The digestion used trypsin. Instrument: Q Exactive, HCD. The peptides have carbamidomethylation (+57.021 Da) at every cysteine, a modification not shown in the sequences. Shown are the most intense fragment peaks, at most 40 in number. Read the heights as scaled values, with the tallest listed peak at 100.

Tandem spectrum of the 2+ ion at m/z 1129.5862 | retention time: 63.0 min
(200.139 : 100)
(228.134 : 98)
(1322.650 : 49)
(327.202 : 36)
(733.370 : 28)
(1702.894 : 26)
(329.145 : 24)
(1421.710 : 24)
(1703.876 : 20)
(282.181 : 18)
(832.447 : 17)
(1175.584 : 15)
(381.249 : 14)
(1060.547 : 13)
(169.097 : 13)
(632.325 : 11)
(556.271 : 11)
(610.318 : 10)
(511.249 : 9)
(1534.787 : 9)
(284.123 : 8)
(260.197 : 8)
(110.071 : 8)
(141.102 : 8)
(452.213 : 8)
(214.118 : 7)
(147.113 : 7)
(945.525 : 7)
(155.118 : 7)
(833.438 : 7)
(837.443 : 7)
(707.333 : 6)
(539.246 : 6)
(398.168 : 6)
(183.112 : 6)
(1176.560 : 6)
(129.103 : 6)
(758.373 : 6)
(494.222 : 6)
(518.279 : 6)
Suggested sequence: NIVNDPALVFDDIVTNEEIK
ID confidence: 99%
Modified residues: none; Formula: C100H160N24O35; Error: +4.5 ppm; Matched intensity: 86%; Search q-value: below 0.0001; Observed mass: 2257.158 Da; Order taken from the database: N1-I2, N4-D5, P6-A7
What each peak is:
(200.139 : 100) "a2"
(228.134 : 98) "b2"
(1322.650 : 49) "y11"
(327.202 : 36) "b3"
(733.370 : 28) "y6"
(1702.894 : 26) "y15"
(329.145 : 24) "int VND"
(1421.710 : 24) "y12"
(1703.876 : 20) "?"
(282.181 : 18) "int PAL"
(832.447 : 17) "y7"
(1175.584 : 15) "y10"
(381.249 : 14) "int PALV"
(1060.547 : 13) "y9"
(169.097 : 13) "int PA"
(632.325 : 11) "y5"
(556.271 : 11) "b5"
(610.318 : 10) "?"
(511.249 : 9) "?"
(1534.787 : 9) "y13"
(284.123 : 8) "int DPA"
(260.197 : 8) "y2"
(110.071 : 8) "?"
(141.102 : 8) "int PA-28"
(452.213 : 8) "?"
(214.118 : 7) "int VN"
(147.113 : 7) "y1"
(945.525 : 7) "y8"
(155.118 : 7) "?"
(833.438 : 7) "?"
(837.443 : 7) "b8"
(707.333 : 6) "b7-17"
(539.246 : 6) "b5-17"
(398.168 : 6) "int NDPA"
(183.112 : 6) "?"
(1176.560 : 6) "?"
(129.103 : 6) "y1-18"
(758.373 : 6) "?"
(494.222 : 6) "?"
(518.279 : 6) "y4"